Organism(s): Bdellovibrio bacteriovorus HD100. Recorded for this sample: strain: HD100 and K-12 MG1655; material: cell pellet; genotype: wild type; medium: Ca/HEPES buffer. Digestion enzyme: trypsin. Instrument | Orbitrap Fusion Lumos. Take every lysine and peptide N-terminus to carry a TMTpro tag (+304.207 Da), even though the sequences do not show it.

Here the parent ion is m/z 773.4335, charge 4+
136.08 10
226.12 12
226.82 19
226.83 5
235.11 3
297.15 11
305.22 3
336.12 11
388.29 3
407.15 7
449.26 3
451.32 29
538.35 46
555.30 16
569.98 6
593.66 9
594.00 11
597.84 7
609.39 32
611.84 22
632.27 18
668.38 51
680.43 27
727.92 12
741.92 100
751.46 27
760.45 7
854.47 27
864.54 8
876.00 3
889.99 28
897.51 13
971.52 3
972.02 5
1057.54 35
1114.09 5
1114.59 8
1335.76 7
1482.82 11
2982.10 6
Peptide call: LLNDHPDLLFPQAYGDIIAAASK
Match probability: 99%
Modifications: only the fixed ones
Elemental formula: C130[13C]14H226N30[15N]4O40
Mass error: +0.1 ppm
Matched intensity: 88%
Bonds covered: 16 of 22
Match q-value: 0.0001
Order taken from the database: L1-D4, P6-D7, P11-Q12, G15-D16
Peak labels:
m/z 136.08: imm(Y)
m/z 226.12: internal PQ
m/z 235.11: internal AY
m/z 297.15: internal PQA
m/z 305.22: whole tag
m/z 336.12: internal YGD
m/z 407.15: internal AYGD
m/z 449.26: b5++
m/z 451.32: y1
m/z 538.35: y2
m/z 555.30: b7++
m/z 609.39: y3
m/z 611.84: b8++
m/z 632.27: internal PQAYGD
m/z 668.38: b9++
m/z 680.43: y4
m/z 741.92: b10++
m/z 751.46: y5
m/z 760.45: b4
m/z 854.47: b12++
m/z 864.54: y6
m/z 889.99: b13++
m/z 897.51: b5
m/z 971.52: b14++
m/z 972.02: b14++ isotope
m/z 1057.54: b16++
m/z 1114.09: b17++
m/z 1114.59: b17++ isotope
m/z 1335.76: b9
m/z 1482.82: b10